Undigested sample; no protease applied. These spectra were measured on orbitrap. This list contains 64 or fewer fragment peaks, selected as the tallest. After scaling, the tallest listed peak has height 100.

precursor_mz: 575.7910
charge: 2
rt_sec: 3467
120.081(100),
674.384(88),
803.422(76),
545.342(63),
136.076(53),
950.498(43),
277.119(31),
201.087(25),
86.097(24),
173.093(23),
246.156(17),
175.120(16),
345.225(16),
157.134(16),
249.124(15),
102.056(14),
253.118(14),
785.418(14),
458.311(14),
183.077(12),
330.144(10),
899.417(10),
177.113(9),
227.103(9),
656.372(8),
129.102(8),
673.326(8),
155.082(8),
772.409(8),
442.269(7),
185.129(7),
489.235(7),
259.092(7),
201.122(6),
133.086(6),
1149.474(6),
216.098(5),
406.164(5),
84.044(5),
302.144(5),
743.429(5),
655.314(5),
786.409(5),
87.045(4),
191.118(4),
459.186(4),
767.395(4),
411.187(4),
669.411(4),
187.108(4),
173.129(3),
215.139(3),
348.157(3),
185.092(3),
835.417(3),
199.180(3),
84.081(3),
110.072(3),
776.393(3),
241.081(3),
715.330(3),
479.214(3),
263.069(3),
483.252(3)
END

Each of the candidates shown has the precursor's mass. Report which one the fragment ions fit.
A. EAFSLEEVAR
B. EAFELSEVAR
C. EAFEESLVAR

(C)

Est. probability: 99%
Peak identities:
  120.081 imm F
  674.384 y6
  803.422 y7
  545.342 y5
  950.498 y8
  277.119 internal FE
  201.087 b2
  86.097 imm L/I
  173.093 a2
  246.156 y2
  175.120 y1
  345.225 y3
  249.124 internal FE-CO
  102.056 a1
  785.418 y7-H2O
  458.311 y4
  183.077 b2-H2O
  330.144 b3-H2O
  656.372 y6-H2O
  259.092 internal EE
  406.164 internal FEE
  84.044 imm E-H2O
  786.409 y7-NH3
  459.186 b4-H2O
  348.157 b3
  241.081 internal EE-H2O